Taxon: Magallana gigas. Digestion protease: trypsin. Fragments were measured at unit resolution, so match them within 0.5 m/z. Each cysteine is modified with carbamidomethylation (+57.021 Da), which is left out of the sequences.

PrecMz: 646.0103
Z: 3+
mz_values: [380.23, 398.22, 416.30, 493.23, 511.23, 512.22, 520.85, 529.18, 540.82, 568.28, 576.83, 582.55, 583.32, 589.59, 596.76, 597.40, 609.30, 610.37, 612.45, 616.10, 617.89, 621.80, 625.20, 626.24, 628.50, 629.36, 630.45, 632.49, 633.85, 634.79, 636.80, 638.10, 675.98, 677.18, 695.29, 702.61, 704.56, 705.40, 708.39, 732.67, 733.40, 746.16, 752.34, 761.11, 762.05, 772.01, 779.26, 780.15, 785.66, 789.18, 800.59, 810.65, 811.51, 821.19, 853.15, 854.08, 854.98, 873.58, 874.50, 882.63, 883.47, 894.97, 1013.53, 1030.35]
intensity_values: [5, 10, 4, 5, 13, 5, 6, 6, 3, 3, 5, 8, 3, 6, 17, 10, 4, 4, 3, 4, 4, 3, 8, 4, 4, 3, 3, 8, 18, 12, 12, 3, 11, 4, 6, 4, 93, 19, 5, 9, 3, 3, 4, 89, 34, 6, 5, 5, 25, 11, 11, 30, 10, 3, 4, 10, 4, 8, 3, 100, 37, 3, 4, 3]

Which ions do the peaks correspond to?
ion	m/z
y17^2	882.63
y13^2	704.56
y14^2	761.11
y15^2	810.65
b6-H2O	511.23
y12^2	675.98
y16^2	854.08
b5-H2O	398.22
y11^2	632.49
y17-H2O^2	873.58
b6	529.18
b6-H2O iso1	512.22
b5	416.30
b7-H2O	568.28

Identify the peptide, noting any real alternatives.
TAGSVLGSGLQAFITDRDK
Conf.: firm
Competing matches: -